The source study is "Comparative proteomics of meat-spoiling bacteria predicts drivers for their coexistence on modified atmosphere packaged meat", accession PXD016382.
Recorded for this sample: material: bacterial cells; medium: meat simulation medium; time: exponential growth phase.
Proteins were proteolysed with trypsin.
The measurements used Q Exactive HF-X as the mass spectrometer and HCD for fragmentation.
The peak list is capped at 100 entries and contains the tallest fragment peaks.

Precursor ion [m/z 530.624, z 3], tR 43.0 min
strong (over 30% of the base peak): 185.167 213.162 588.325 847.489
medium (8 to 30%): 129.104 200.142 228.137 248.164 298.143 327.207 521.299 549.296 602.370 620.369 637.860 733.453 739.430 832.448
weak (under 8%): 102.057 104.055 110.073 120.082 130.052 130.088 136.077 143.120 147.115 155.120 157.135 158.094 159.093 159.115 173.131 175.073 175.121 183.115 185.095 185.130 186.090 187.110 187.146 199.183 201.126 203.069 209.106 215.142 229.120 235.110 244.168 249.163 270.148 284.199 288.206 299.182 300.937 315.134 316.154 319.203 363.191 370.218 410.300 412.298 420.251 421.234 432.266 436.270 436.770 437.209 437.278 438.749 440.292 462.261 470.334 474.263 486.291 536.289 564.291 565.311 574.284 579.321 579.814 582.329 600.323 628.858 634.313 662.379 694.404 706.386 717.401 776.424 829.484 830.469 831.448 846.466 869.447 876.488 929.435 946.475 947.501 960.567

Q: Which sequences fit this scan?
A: DSLVN(+0.98)LAHHGASVIR
Posterior probability: 0.98
Could also be: none close

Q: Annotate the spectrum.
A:
| m/z | ion |
|---|---|
| 588.325 | y(11) 2+ |
| 637.860 | y(12) 2+ |
| 298.143 | b(3)-H2O |
| 602.370 | y(6) |
| 739.430 | y(7) |
| 175.121 | y(1) |
| 316.154 | b(3) |
| 438.749 | y(8) 2+ |
| 203.069 | b(2) |
| 110.073 | imm H |
| 175.073 | a(2) |
| 474.263 | y(9) 2+ |
| 370.218 | y(7) 2+ |
| 579.814 | y(11)-NH3 2+ |
| 579.321 | y(11)-H2O 2+ |
| 694.404 | y(13) 2+ |
| 876.488 | y(8) |
| 628.858 | y(12)-H2O 2+ |
| 288.206 | y(2) |
| 158.094 | y(1)-NH3 |

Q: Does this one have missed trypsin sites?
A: Zero missed sites.

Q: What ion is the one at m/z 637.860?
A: The peak at m/z 637.860 comes from y(12) 2+, that is, the last 12 residues (VNLAHHGASVIR), charge 2+.

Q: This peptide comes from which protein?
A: Sucrose phosphorylase (gtfA, A0AB35FY39, Leuconostoc gelidum), residues 178 to 192; it is shared, with other genes numbering 2.

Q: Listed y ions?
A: y1, y2, y6, y7, y8, y9, y11, y12 and y13.